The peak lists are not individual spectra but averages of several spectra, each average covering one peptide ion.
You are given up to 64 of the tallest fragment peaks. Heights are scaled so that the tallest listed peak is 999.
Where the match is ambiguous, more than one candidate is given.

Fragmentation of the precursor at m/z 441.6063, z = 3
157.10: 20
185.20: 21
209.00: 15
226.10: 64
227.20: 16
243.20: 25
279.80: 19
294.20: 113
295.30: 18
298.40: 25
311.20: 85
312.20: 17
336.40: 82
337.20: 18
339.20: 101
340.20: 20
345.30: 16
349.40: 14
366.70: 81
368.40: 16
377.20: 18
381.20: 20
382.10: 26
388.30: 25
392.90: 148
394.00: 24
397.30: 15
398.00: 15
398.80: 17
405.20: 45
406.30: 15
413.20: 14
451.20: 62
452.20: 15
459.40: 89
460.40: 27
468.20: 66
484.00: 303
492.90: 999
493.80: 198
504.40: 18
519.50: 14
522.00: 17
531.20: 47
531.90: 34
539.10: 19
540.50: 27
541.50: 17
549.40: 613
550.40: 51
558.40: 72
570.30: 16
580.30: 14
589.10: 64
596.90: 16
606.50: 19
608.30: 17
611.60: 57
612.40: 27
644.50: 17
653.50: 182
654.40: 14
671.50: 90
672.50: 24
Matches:
* E[Glu->pyro-Glu]NLEALLVALKK	99%
PTMs: cyclisation to pyroglutamate on E1
Chemical formula: C61H107N15O17
Matched intensity: 68%
Cleavages seen: 9 of 11
Protein match: Large ribosomal subunit protein uL1 (rplA, P0A7L0)
Species: Escherichia coli
Order taken from the database: E1-N2, L10-K11
Peak assignments: 226.10 -> b2 | 311.20 -> a3 | 336.40 -> y6^2+ | 339.20 -> b3 | 366.70 -> y10^3+ | 388.30 -> y3 | 392.90 -> y7^2+ | 451.20 -> b4-17 | 452.20 -> b4-17 iso1 | 459.40 -> y4 | 460.40 -> y4 iso1 | 468.20 -> b4 | 484.00 -> y9-18^2+ | 492.90 -> y9^2+ | 549.40 -> y10^2+ | 558.40 -> y5 | 589.10 -> b11^2+ | 671.50 -> y6 | 672.50 -> y6 iso1

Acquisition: Taxonomy: Escherichia coli. Peptide fragmentation: CID. MS2 resolution: low (0.5 m/z tolerance).